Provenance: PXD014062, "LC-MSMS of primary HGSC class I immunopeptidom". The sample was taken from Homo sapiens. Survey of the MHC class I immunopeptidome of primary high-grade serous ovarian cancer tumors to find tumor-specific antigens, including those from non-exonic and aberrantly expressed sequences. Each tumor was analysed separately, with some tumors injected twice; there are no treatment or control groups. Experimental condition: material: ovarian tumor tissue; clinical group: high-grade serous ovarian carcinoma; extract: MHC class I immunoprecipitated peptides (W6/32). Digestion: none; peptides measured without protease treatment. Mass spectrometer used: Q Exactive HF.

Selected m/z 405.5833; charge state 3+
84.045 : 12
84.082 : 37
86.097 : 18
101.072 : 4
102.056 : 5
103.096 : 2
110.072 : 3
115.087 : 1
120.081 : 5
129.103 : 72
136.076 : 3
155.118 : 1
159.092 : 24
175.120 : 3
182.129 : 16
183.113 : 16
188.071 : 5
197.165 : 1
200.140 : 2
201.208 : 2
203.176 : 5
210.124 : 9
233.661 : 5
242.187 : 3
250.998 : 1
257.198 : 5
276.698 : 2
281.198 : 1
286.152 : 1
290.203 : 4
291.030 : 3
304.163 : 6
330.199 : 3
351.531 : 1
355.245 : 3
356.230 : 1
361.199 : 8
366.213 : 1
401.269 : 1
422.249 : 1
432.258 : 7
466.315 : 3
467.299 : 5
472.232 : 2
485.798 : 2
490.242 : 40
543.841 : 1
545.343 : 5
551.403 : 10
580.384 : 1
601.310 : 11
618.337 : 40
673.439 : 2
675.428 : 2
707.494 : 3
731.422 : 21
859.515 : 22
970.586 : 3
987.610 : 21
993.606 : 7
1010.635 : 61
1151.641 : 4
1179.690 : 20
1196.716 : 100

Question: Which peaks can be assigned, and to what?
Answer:
- 84.045: Imm-E-H2O
- 84.082: Imm-K-NH3
- 86.097: Imm-L/I
- 101.072: a_1
- 102.056: Imm-E
- 159.092: Imm-W
- 200.140: a_2
- 210.124: b_2-H2O
- 233.661: b_4-H2O^2
- 242.187: internal-KL
- 257.198: internal-KK
- 286.152: internal-ER
- 290.203: b_5-H2O^2
- 356.230: b_3
- 361.199: y_2
- 366.213: y_5^2
- 466.315: b_4-H2O
- 467.299: b_4-NH3
- 472.232: y_3-H2O
- 485.798: y_7-NH3^2
- 490.242: y_3
- 543.841: y_8^2
- 580.384: b_5-NH3
- 601.310: y_4-NH3
- 618.337: y_4
- 707.494: b_6-H2O
- 731.422: y_5
- 859.515: y_6
- 970.586: y_7-NH3
- 987.610: y_7

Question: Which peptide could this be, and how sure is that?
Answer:
#1 QVKKLKERW (99%)

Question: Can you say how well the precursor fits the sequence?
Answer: The m/z should be 405.5838 in theory, so the error is -1.2 ppm.